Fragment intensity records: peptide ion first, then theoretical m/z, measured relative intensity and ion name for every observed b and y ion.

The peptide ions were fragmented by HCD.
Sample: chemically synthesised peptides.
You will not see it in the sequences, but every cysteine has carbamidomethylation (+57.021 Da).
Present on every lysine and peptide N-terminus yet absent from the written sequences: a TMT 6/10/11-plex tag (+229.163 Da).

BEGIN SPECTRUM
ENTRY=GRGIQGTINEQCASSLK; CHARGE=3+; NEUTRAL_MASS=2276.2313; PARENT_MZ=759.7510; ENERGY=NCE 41
Peak m/z  Abund     ion
-----------------------------
250.6608  30        b3++
287.1917  30        b1
307.2028  40        b4++
371.2321  90        b5++
376.2757  999       y1
399.7428  110       b6++
443.2928  80        b2
450.2667  450       b7++
489.3598  410       y2
500.3142  40        b3
506.8087  230       b8++
563.8301  699       b9++
576.3918  490       y3
613.3983  70        b4
628.3514  529       b10++
663.4238  739       y4
692.3807  290       b11++
734.4610  430       y5
741.4569  70        b5
772.3961  90        b12++
798.4783  60        b6
807.9146  40        b13++
851.4306  20        b14++
894.4916  290       y6
899.5260  140       b7
1012.6101 70        b8
1022.5502 70        y7
1126.6531 100       b9
1151.5928 30        y8
1255.6956 90        b10
1265.6357 30        y9
1383.7542 30        b11
END SPECTRUM

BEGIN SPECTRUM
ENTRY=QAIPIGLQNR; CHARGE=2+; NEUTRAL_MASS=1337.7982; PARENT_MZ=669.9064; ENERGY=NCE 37
Peak m/z  Abund     ion
-----------------------------
175.1190  260       y1
289.1619  60        y2
358.2288  599       b1
417.2205  50        y3
429.2659  989       b2
491.2956  20        y9++
530.3045  20        y4
542.3500  899       b3
587.3260  100       y5
639.4027  40        b4
700.4100  40        y6
752.4868  100       b5
797.4628  999       y7
809.5082  210       b6
910.5469  180       y8
922.5923  70        b7
981.5840  370       y9
1050.6509 30        b8
END SPECTRUM

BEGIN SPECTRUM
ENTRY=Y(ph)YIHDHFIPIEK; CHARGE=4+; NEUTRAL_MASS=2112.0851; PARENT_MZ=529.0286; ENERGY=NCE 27
Peak m/z  Abund     ion
-----------------------------
358.2312  599       y4++
376.2757  190       y1
429.1917  70        b7+++
466.8864  100       b8+++
499.2373  40        b9+++
501.2202  10        b5++
505.3183  559       y2
569.7496  260       b6++
618.4024  110       y3
643.2839  569       b7++
699.8259  999       b8++
715.4551  220       y4
748.3523  20        b9++
804.8943  30        b10++
1001.4331 10        b5
END SPECTRUM